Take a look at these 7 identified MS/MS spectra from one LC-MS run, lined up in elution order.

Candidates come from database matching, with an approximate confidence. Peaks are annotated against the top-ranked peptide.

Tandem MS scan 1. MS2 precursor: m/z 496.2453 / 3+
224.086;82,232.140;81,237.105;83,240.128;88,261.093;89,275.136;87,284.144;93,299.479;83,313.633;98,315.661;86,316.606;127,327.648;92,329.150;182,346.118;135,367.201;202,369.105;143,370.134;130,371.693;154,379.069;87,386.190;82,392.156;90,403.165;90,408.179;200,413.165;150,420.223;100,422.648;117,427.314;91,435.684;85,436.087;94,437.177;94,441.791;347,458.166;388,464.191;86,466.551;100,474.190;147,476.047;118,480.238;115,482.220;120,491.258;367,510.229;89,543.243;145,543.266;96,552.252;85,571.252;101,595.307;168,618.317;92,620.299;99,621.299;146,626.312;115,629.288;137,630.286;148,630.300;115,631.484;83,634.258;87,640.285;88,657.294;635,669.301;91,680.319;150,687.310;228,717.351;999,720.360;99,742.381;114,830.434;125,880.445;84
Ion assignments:
y3	420.223
y4	491.258
y5	620.299
y6	717.351
y7	830.434
b5	657.294
b5++	329.150
internal-PEAC[Carbamidomethyl]	458.166
Peptide call: FDKEHIPEAC[Carbamidomethyl]LK - 0.90

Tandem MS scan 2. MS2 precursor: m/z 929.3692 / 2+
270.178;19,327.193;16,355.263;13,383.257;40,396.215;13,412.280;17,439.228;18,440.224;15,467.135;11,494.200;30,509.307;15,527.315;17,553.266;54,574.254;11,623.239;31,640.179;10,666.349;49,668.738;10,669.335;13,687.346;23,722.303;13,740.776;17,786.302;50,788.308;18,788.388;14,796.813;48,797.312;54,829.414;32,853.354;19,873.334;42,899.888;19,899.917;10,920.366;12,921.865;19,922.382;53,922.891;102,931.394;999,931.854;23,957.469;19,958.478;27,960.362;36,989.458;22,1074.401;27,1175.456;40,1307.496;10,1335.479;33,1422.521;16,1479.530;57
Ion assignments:
y3	439.228
y4	553.266
y5	666.349
y6	829.414
y7	957.469
b5-H2O	640.179
precursor-H2O++	920.366
Peptide call: C[Carbamidomethyl]SC[Carbamidomethyl]SYNEQYLNTYR - 0.90

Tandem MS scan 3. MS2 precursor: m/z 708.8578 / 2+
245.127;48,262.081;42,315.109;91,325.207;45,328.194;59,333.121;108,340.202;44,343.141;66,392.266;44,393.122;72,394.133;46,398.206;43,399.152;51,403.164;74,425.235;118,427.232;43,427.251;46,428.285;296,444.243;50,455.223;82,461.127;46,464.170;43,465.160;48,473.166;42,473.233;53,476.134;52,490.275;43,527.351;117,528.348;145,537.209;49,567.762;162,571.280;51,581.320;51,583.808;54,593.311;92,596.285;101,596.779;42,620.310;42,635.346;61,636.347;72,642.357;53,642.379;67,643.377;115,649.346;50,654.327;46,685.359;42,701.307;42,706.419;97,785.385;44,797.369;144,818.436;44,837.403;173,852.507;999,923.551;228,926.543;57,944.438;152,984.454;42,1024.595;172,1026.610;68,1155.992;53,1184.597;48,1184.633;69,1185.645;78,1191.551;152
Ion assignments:
y4	428.285
y5	527.351
y6	642.379
y8	852.507
y9	923.551
y10	1024.595
y11	1184.633
b3	393.122
y11-H2O++	583.808
internal-C[Carbamidomethyl]TA-H2O	315.109
internal-C[Carbamidomethyl]TA	333.121
internal-PLDV	425.235
y11 M+1	1185.645
Peptide call: TMC[Carbamidomethyl]TAPLDVPLAK - 0.99

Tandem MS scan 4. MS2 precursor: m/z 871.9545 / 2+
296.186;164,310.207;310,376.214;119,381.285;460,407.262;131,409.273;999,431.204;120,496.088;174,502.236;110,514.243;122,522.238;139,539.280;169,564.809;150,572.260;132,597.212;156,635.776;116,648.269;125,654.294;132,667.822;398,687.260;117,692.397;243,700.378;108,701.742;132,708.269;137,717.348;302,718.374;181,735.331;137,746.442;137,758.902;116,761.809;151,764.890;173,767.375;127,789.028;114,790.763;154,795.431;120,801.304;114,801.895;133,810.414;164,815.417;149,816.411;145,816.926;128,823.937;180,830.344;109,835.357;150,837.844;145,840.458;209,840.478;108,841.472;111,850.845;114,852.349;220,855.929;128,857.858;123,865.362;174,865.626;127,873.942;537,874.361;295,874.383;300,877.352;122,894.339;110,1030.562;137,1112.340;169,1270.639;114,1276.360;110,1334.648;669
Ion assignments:
y12	1334.648
y12++	667.822
y13++	717.348
y15++	815.417
b3	310.207
b4	409.273
b7	692.397
y12-CH4SO	1270.639
a4	381.285
Peptide call: LPVVPGEEETTILM[Oxidation]AK - 0.90

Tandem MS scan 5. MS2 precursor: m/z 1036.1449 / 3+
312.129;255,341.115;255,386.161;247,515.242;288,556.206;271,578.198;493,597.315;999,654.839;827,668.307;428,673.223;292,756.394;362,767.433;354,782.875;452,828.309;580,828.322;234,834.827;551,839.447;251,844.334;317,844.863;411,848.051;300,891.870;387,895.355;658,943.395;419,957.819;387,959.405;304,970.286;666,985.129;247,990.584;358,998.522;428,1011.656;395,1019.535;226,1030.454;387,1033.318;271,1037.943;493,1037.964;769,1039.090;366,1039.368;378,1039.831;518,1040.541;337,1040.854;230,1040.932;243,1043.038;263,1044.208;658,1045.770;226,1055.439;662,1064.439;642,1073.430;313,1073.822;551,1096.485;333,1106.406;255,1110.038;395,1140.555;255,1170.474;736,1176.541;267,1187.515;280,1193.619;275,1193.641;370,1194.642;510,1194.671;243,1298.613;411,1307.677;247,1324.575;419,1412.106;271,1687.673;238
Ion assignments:
y4	515.242
y7	756.394
y11	1193.641
y11++	597.315
y12	1307.677
y14++	767.433
b3	312.129
b6	668.307
b7	828.322
b9	1055.439
b10	1170.474
b14-H2O++	834.827
b15-NH3++	891.870
precursor-NH3+++	1030.454
y11 M+1	1194.642
Peptide call: SHSENLC[Carbamidomethyl]QVDC[Carbamidomethyl]QDLLNPNLLAGIHC[Carbamidomethyl]AK - 0.90

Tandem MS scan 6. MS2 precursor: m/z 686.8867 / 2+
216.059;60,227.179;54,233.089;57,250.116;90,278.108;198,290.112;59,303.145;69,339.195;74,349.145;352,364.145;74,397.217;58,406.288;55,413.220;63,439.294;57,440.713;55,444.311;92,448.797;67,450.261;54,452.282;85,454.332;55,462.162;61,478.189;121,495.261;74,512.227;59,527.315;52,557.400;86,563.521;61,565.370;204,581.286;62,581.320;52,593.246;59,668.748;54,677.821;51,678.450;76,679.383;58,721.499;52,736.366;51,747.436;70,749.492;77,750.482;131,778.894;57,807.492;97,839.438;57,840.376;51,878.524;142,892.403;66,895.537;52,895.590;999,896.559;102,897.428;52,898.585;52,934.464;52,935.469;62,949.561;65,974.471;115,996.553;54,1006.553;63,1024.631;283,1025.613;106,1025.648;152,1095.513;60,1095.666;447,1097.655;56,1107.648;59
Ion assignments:
y4	444.311
y5	557.400
y8	895.590
y9	1024.631
y10	1095.666
b2	278.108
b3	349.145
b4	478.189
a2	250.116
internal-YAE	364.145
internal-PLQL	452.282
internal-PLQLLL	678.450
Peptide call: NYAEPLQLLLAK - 0.90

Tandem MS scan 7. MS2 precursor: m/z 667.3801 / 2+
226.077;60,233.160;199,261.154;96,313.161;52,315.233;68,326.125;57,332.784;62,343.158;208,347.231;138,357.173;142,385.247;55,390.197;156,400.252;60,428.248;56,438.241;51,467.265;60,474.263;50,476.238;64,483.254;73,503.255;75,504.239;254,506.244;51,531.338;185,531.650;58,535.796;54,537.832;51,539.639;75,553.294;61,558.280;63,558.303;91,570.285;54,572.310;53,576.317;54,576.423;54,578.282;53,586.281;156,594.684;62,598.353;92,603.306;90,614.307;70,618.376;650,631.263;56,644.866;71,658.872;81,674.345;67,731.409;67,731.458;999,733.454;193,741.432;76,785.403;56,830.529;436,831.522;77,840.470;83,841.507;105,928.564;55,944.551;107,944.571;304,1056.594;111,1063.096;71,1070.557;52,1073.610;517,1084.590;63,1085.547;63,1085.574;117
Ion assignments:
y3	347.231
y5	531.338
y6	618.376
y7	731.458
y8	830.529
y9	944.571
y10	1073.610
b2	261.154
b3	390.197
b4	504.239
b5	603.306
y10-NH3	1056.594
b5-NH3	586.281
b7-H2O	785.403
a2	233.160
precursor-NH3++	658.872
internal-ENV	343.158
internal-LEN	357.173
Peptide call: FLENVISALLSK - 0.99

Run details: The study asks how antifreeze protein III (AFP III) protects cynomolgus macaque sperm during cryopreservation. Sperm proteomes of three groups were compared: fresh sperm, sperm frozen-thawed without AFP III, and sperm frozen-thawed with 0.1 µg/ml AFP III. Recorded for this sample: organism: Macaca fascicularis; material: sperm. Enzymatic digestion was performed using trypsin. Instrument of acquisition: timsTOF Pro.